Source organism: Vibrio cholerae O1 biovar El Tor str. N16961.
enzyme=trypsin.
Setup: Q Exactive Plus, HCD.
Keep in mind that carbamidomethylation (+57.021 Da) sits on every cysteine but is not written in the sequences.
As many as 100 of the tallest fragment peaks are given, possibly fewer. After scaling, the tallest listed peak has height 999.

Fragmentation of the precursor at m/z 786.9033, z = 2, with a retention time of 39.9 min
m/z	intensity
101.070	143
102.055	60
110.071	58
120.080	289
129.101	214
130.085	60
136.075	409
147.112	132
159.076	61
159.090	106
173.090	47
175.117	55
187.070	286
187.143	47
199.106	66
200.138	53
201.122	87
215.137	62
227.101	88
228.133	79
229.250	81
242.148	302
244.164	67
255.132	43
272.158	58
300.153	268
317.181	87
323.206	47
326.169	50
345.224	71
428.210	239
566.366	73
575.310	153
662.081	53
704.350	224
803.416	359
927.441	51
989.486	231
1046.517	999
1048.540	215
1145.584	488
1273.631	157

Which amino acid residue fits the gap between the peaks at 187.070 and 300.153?
gap=113.083; residue=leucine or isoleucine (L/I); residue mass=113.084

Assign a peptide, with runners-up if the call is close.
DALQVGWVETELGR (confidence 0.99)

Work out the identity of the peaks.
101.070 is imm(Q); 102.055 is imm(E); 159.076 is a2; 159.090 is imm(W); 175.117 is y1; 187.070 is b2; 200.138 is int. QV-CO; 228.133 is int. QV; 242.148 is int. LQ; 272.158 is a3; 300.153 is b3; 345.224 is y3; 428.210 is b4; 575.310 is y5; 704.350 is y6; 803.416 is y7; 989.486 is y8; 1046.517 is y9; 1145.584 is y10; 1273.631 is y11

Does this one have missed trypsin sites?
No missed sites.